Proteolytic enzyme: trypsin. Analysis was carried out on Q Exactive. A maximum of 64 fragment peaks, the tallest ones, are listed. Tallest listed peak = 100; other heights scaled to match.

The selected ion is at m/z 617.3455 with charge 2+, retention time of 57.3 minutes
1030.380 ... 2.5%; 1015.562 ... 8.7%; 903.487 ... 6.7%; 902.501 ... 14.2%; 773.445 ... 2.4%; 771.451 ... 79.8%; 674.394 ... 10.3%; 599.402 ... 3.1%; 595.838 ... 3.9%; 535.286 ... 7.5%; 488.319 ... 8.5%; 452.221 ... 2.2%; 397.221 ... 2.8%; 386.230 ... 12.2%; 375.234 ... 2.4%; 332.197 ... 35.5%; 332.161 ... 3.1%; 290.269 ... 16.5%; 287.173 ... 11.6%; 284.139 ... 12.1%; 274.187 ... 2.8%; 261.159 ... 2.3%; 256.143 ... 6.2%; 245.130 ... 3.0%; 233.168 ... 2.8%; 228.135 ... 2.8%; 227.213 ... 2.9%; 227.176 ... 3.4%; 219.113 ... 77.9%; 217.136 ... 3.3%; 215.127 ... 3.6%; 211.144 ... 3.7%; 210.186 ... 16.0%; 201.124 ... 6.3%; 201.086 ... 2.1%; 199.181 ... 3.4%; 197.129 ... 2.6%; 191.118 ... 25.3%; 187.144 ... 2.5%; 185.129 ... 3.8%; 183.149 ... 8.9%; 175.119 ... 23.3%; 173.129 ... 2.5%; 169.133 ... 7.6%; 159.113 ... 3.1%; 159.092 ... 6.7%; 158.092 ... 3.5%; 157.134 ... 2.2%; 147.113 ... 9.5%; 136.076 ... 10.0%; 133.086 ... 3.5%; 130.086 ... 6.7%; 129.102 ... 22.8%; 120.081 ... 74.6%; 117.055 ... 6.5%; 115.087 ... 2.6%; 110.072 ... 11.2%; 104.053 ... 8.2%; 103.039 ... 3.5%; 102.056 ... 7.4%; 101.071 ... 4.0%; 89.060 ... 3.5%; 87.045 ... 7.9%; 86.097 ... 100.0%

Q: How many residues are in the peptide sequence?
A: A total of 10 residues.

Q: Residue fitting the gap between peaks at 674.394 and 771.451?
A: Gap of 97.057 observed, consistent with residue mass 97.053 for proline (P).

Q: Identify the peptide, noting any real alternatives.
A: FALMPWLTVR (99%)

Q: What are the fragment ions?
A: imm L/I 86.097 | imm M 104.053 | imm F 120.081 | AL-CO internal 157.134 | y(1)-NH3 158.092 | imm W 159.092 | TV-CO internal 173.129 | y(1) 175.119 | AL internal 185.129 | a(2) 191.118 | TV internal 201.124 | LM-CO internal 217.136 | b(2) 219.113 | LM internal 245.130 | PW-CO internal 256.143 | y(2) 274.187 | PW internal 284.139 | b(3) 332.197 | y(3) 375.234 | y(6)²⁺ 386.230 | PWL internal 397.221 | y(4) 488.319 | y(5) 674.394 | y(6) 771.451 | y(7) 902.501

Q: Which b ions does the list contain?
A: b2 and b3.

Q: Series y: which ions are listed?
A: y1, y2, y3, y4, y5, y6 and y7.

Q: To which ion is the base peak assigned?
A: m/z 86.097 corresponds to imm L/I, i.e. the immonium ion of leucine or isoleucine.